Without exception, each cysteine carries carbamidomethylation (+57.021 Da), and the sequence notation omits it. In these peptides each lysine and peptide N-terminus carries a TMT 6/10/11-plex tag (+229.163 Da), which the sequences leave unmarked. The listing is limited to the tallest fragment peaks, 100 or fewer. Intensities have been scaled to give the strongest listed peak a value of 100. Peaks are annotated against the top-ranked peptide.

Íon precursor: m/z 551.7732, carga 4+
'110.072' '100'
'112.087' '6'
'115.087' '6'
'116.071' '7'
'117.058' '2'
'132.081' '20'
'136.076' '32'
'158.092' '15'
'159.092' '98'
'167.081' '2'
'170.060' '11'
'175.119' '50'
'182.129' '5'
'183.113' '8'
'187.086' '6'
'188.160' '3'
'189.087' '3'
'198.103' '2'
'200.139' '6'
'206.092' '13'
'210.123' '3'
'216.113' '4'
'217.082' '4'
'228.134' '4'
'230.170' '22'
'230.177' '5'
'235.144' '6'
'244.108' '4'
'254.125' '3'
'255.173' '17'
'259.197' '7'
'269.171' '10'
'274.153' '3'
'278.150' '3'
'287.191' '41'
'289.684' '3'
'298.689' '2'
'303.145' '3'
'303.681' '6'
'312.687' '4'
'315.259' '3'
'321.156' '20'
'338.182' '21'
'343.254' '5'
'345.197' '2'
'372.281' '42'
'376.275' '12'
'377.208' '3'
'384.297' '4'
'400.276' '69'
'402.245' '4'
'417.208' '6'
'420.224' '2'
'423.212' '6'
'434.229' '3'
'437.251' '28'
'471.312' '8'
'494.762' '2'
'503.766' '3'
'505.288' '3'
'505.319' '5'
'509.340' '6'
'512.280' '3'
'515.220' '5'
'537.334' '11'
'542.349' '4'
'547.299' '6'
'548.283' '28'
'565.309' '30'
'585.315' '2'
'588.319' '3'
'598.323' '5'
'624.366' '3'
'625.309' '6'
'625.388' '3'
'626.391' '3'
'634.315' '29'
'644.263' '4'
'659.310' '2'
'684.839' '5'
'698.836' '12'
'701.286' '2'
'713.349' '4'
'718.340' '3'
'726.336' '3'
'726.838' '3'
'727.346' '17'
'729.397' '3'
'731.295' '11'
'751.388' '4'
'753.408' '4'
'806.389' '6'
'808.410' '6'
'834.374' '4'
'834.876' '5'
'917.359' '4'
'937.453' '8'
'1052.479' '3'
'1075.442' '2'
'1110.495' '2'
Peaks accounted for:
- y1 +R, 175.12
- y2 +Y, 338.18
- y3 +V, 437.25
- y4 +Q, 565.31
- y5 +W, 751.39
- y6 +G, 808.41
- y7 +E, 937.45
- y8 +D, 1052.48
- y11++ +NRE, 726.34
- y13++ +SE, 834.37
- b1 +G, 287.19
- b2 +L, 400.28
- b3 +H, 537.33
- b3++, 269.17
- b4 +S, 624.37
- b4++, 312.69
- b5 +E, 753.41
- b5++, 377.21
- b6++ +N, 434.23
- b7++ +R, 512.28
- b9++ +ED, 634.32
- b9+++, 423.21
- b10++ +E, 698.84
- b11++ +G, 727.35
- y1-NH3, 158.09
- y2-NH3, 321.16
- y3-NH3, 420.22
- y4-H2O, 547.30
- y4-NH3, 548.28
- b4-H2O++, 303.68
- b7-NH3++, 503.77
- b9-H2O++, 625.31
- b11-H2O++, 718.34
- a1, 259.20
- a2, 372.28
- a3, 509.34
- int SE-CO, 189.09
- int QV-CO, 200.14
- int GW-CO, 216.11
- int SE, 217.08
- int QV, 228.13
- int GW, 244.11
- int NRED, 515.22
- imm(H), 110.07
- imm(R-NH3), 112.09
- imm(Y), 136.08
- imm(W), 159.09
- whole tag, 230.17
- y11++ isotope, 726.84
- y13++ isotope, 834.88
Likeliest peptide: GLHSENREDEGWQVYR (almost certain)
Modified residues: only the fixed ones
Calculated mass: 2203.0609 Da
Error: +1.3 ppm
Matched intensity: 76%
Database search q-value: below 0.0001
Protein match: Mitotic interactor and substrate of PLK1 (MISP, Q8IVT2)
Species: Homo sapiens
Order taken from the database: none

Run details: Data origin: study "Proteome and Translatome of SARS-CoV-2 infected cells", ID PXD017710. Sample organism: Homo sapiens. Methanol/chloroform precipitation, urea lysis, LysC/trypsin digestion, C18 SepPak desalting, TMT labelling, pooling, high-pH reversed-phase fractionation (8 fractions); Q Exactive HF. Conditions of this sample: run type: fraction series; material: cells; fraction: 2. Protein cleavage by trypsin. Note that the data were acquired on Q Exactive HF with HCD fragmentation.